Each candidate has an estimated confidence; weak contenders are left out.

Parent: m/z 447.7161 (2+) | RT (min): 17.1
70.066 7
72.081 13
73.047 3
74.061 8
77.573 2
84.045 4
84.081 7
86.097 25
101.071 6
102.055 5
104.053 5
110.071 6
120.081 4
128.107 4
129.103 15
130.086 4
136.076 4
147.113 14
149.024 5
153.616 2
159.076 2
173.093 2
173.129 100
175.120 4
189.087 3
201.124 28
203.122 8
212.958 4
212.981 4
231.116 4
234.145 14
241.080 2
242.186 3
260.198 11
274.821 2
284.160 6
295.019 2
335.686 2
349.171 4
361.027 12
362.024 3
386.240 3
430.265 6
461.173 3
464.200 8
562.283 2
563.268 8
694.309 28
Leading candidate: TVMVDDSK (0.99)
Elemental formula: C36H63N9O15S | Calculated monoisotopic mass: 893.4164 Da | Explained intensity: 64% | Bond coverage: 6 of 7 | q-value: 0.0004 | Precursor neutral mass: 893.418 Da | Stretches of unproven order: T1-V2
Identified fragments: 173.13 = a2; 694.31 = y6; 201.12 = b2; 129.10 = y1-H2O; 147.11 = y1; 234.15 = y2; 72.08 = immonium V; 74.06 = a1; 203.12 = VM-CO internal; 563.27 = y5; 464.20 = y4; 84.08 = immonium K-NH3; 104.05 = immonium M; 349.17 = y3; 130.09 = y1-NH3; 231.12 = VM internal; 461.17 = MVDD internal

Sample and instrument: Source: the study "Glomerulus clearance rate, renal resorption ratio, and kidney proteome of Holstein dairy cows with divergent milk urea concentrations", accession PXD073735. The sample material stems from Bos taurus. Sample details: strain: German Holstein; material: kidney cortex and medulla; medium: total mixed ration, 15% crude protein. Proteins were cut into peptides with trypsin. Instrument for these spectra: Q Exactive HF.